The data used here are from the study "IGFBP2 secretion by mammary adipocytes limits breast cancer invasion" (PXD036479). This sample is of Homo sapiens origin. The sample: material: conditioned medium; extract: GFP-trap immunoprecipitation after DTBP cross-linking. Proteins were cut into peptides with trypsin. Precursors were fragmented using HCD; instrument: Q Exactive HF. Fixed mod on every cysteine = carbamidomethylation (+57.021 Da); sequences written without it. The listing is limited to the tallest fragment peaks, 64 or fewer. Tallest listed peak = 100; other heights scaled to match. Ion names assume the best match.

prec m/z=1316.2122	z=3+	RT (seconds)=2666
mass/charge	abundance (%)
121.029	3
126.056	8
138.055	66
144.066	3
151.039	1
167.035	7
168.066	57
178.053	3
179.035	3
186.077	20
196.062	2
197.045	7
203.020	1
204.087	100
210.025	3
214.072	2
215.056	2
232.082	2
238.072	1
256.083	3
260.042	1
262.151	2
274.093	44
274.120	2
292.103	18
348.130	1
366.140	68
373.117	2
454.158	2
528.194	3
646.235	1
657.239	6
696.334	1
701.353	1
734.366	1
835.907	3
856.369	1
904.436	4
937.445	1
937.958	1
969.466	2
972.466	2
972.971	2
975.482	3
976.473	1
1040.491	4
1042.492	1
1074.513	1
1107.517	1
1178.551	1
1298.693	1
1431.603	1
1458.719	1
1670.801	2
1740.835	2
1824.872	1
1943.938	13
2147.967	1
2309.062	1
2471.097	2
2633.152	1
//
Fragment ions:
  262.151 y2 +SR
  701.353 y6
  734.366 y13^2
  274.120 b2 +LC
  646.235 b5 +PDC
  856.369 b7 +PL
  969.466 b8 +L
  1040.491 b9 +A
  138.055 HexNAc fragment oxonium
  144.066 HexNAc fragment oxonium
  168.066 HexNAc-2H2O oxonium
  186.077 HexNAc-H2O oxonium
  204.087 HexNAc oxonium
  274.093 NeuAc-H2O oxonium
  292.103 NeuAc oxonium
  366.140 HexHexNAc oxonium
  528.194 Hex2HexNAc oxonium
  657.239 HexHexNAcNeuAc oxonium
  972.466 Y1^2
  1740.835 Y0
  1943.938 Y1
  2309.062 Y3
  2471.097 Y4
  2633.152 Y5
  373.117 int(CPD)
  696.334 int(PDCPLL)
  972.971 Y1^2 13C
Leading candidate: LCPDCPLLAPLN[+2204.7724]DSR via the M+1 peak (0.90)
Molecular formula: C157H257N27O85S2; Source protein: Alpha-2-HS-glycoprotein (AHSG, P12763); Position in protein: 145-159; Precursor neutral mass: 3945.615 Da (M+1 peak); Order not fixed by the main ion series: L1-C2, P3-C5, P6-L7, P10-D13, S14-R15